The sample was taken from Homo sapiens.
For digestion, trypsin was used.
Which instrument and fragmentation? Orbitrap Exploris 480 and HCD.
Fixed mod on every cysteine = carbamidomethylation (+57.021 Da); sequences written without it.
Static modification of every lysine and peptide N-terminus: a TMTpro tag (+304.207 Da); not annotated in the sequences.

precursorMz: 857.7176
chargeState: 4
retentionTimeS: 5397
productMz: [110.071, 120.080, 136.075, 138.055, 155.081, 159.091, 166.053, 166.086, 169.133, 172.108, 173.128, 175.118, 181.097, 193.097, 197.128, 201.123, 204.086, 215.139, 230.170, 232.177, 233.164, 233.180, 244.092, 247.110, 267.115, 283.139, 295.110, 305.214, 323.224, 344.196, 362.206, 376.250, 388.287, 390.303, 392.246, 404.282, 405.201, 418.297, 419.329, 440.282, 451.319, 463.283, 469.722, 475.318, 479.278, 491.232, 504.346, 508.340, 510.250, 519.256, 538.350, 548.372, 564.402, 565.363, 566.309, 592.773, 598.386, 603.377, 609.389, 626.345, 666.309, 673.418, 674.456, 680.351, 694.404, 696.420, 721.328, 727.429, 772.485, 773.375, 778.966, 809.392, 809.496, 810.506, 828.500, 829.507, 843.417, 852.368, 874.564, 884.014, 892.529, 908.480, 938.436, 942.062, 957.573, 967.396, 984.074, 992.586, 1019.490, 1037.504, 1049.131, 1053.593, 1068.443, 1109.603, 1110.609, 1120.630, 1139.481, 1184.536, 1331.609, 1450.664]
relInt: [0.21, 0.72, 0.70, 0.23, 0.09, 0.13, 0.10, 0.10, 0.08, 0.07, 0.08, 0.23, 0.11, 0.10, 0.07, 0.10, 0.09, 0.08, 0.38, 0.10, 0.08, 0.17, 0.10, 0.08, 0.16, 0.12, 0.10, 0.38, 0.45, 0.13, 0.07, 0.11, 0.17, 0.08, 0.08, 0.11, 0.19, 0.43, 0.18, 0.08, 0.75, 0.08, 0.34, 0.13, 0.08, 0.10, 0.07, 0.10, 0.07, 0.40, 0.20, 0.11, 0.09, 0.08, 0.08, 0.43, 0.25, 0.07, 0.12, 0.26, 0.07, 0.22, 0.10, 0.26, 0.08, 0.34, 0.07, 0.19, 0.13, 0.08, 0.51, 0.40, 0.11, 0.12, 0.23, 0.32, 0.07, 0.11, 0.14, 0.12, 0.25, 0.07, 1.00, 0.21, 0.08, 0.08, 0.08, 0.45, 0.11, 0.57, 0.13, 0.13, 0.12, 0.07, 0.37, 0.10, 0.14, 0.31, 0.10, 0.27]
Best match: none found
Precursor neutral mass: 3426.841 Da